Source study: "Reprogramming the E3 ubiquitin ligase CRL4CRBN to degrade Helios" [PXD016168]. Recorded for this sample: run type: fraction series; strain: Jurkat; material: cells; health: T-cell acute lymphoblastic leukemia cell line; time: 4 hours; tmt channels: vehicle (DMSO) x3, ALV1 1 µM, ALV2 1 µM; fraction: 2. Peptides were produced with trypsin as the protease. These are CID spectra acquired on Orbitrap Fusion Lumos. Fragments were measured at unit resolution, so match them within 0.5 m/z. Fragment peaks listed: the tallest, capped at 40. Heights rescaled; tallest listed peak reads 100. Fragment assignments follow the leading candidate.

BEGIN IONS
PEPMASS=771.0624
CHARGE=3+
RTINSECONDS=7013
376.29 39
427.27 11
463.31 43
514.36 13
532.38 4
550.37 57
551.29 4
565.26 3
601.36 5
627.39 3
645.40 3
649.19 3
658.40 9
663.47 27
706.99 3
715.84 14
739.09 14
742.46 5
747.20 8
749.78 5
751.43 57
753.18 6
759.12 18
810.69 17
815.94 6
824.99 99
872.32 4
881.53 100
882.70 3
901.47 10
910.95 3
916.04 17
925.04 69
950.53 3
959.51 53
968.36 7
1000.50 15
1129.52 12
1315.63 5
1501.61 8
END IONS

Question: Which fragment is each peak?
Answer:
| m/z | ion |
|---|---|
| 376.29 | y1 +K(+229.16) |
| 463.31 | y2 +S |
| 550.37 | y3 +S |
| 663.47 | y4 +L |
| 810.69 | y5 +F |
| 881.53 | y6 +A |
| 601.36 | b3 +(+229.16)-ELE |
| 901.47 | b6 +NGE |
| 1000.50 | b7 +V |
| 1129.52 | b8 +E |
| 565.26 | b8++ |
| 1315.63 | b10 +GE |
| 658.40 | b10++ |
| 715.84 | b11++ +D |
| 1501.61 | b12 +A |
| 751.43 | b12++ |
| 824.99 | b13++ +F |
| 925.04 | b15++ +LS |
| 532.38 | y3-H2O |
| 645.40 | y4-H2O |
| 706.99 | b11-H2O++ |
| 742.46 | b12-H2O++ |
| 815.94 | b13-H2O++ |
| 916.04 | b15-H2O++ |
| 959.51 | b16-H2O++ |
| 551.29 | y3 13C |
| 882.70 | y6 13C |

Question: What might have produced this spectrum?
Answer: (+229.16)-ELENGEVEGEDAFLSSK(+229.16), 99%

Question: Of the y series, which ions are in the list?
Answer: y1, y2, y3, y4, y5 and y6.